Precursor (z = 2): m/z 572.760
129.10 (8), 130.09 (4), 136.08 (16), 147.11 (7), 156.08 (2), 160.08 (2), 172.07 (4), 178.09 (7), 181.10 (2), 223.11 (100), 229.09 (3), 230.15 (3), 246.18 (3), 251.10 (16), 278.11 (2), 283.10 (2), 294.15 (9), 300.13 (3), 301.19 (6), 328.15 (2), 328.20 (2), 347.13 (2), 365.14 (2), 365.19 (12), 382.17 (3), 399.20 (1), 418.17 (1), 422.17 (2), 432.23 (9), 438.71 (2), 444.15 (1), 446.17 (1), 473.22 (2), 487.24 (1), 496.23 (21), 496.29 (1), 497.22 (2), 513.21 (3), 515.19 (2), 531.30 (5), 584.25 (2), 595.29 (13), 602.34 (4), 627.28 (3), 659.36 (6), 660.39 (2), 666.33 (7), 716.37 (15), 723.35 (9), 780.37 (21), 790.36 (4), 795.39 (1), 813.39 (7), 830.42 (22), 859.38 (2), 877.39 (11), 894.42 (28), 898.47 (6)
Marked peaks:
mz,ion
147.11,y1 +K
294.15,y2 +M(ox)
365.19,y3 +A
496.23,y4 +M
595.29,y5 +V
666.33,y6 +A
723.35,y7 +G
780.37,y8 +G
894.42,y9 +N
251.10,b2 +SY
365.14,b3 +N
422.17,b4 +G
129.10,y1-H2O
130.09,y1-NH3
230.15,y2-CH4SO
301.19,y3-CH4SO
432.23,y4-CH4SO
531.30,y5-CH4SO
602.34,y6-CH4SO
659.36,y7-CH4SO
716.37,y8-CH4SO
830.42,y9-CH4SO
877.39,y9-NH3
347.13,b3-H2O
223.11,a2
172.07,internal NG
229.09,internal NGG
278.11,internal YN
300.13,internal NGGA
136.08,immonium Y
Peptide call: SYNGGAVMAM(ox)K (confidence 99%)
PTMs: oxidation on M10; Formula: C47H77N13O16S2; Share of listed intensity explained: 84%; Bonds covered: 9 of 10; Source protein: Proteasome subunit beta type-3 (PSMB3, P49720); Species: Homo sapiens; Neutral mass: 1143.505 Da; Order not fixed by the main ion series: S1-Y2

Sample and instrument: Species: Homo sapiens. Fragmentation: HCD.